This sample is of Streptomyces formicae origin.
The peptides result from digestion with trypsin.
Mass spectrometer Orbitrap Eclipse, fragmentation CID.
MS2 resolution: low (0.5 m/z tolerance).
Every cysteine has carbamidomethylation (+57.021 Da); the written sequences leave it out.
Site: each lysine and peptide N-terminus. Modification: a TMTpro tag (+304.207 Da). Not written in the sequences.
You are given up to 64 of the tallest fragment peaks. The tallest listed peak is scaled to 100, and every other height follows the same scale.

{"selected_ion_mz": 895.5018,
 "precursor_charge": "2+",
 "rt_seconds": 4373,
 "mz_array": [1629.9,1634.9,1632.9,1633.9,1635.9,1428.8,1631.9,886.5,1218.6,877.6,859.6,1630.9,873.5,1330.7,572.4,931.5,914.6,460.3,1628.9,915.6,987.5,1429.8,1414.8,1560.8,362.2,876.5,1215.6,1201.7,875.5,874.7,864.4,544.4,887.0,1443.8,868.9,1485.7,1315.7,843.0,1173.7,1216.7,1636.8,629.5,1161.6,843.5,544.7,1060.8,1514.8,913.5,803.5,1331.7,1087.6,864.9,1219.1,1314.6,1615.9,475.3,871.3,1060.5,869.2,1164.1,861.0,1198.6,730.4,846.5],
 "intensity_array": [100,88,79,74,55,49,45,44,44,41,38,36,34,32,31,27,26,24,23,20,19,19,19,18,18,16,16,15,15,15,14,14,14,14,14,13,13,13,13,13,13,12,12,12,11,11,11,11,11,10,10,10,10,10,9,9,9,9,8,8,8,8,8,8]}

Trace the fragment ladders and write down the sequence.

With a charge of 2+, the precursor at m/z 895.5018 amounts to 1788.989 Da as a neutral molecule.

y ladder as read from the C-terminus, with water plus a proton (19.018) as the base:
y 460.3: +441.3 = a gap that this step does not resolve
y 803.5: +343.2 = a gap that this step does not resolve
y 931.5: +128.0 = Q
y 1060.5: +129.0 = E
y 1161.6: +101.1 = T
y 1218.6: +57.0 = G
y 1331.7: +113.1 = L/I
y 1428.8: +97.1 = P
Step from the last y ion to MH+: 361.2 = G with the terminal +304.21

The b-ion series, read from the N-terminus, with a start of 1.007 (one proton):
b1 362.2: +361.2 = G with the terminal +304.21
b3 572.4: +210.2 = a gap that could be L/I + P
b4 629.5: +57.1 = G
b5 730.4: +100.9 = T
b6 859.6: +129.2 = E
b7 987.5: +127.9 = Q
b9 1201.7: +214.2 = a gap that could be D + V, or L/I + T
b10 1330.7: +129.0 = E
b11 1443.8: +113.1 = L/I
b12 1514.8: +71.0 = A
b13 1615.9: +101.1 = T
Step from the last b ion to MH+ less water: 156.1 = R

These singly charged ions give only part of the sequence: GPLGTEQ[214.2 Da]ELATR. Any L could be I.

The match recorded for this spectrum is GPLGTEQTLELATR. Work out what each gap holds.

TL weighs 214.132, for the gap of 214.2.
The peptide's calculated mass is 1788.991 Da.

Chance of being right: 99%
Marked peaks: 1428.8 = y13; 886.5 = parent-H2O^2; 1218.6 = y11; 859.6 = b6; 1330.7 = b10; 572.4 = b3; 931.5 = y8; 460.3 = y4; 987.5 = b7; 1429.8 = y13 isotope; 362.2 = b1; 1201.7 = b9; 544.4 = a3; 1443.8 = b11; 629.5 = b4; 1161.6 = y10; 1514.8 = b12; 913.5 = y8-H2O; 803.5 = y7; 1331.7 = y12; 1314.6 = y12-NH3; 1615.9 = b13; 1060.5 = y9; 730.4 = b5